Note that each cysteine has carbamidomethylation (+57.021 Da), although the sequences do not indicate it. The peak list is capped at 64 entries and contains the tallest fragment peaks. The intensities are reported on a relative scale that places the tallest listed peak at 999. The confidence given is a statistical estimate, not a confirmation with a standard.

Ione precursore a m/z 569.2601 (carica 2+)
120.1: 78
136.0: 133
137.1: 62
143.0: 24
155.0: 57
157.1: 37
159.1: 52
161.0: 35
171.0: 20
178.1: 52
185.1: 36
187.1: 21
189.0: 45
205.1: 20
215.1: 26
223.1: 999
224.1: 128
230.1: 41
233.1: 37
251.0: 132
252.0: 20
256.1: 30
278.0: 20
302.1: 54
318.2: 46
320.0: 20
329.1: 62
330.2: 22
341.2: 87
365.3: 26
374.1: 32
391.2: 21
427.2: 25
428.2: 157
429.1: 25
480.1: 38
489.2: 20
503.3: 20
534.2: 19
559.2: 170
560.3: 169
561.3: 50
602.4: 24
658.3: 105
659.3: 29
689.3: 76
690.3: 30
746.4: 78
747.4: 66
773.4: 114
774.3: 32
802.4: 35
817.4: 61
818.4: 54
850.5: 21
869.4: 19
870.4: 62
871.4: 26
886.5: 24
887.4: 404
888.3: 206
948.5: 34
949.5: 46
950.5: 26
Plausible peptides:
  SYNDVMSWK[Label:13C(6)15N(2)], near certain
Mods: a heavy SILAC label on K9
Chemical formula: C44[13C]6H72N10[15N]2O16S
Intensity explained: 61%
Backbone bonds with an ion: 7 of 8
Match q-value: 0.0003
Protein: Transaminated amino acid decarboxylase (ARO10, Q06408)
Protein's organism: Saccharomyces cerevisiae
Order not fixed by the main ion series: S1-Y2
Peak labels: a(2) (223.1); y(7) (887.4); y(7) 13C (888.3); y(4) (559.2); y(3) (428.2); Imm-Y (136.0); b(2) (251.0); y(6) (773.4); y(5) (658.3); y(2) (341.2); y(7)-NH3 (870.4); y(1) (155.0); Imm-W (159.1); b(4) (480.1); b(2)-H2O (233.1); y(6) 13C (774.3); y(5) 13C (659.3); b(3) (365.3); y(7)-NH3 13C (871.4); y(3) 13C (429.1); y(7)-H2O (869.4)

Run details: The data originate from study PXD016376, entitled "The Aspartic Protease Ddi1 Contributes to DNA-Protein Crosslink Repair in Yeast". Organism of origin: Saccharomyces cerevisiae. Conditions of this sample: material: chromatin fraction. The proteins underwent trypsin digestion. Acquisition: HCD on Orbitrap Fusion. MS2 resolution: low (0.5 m/z tolerance).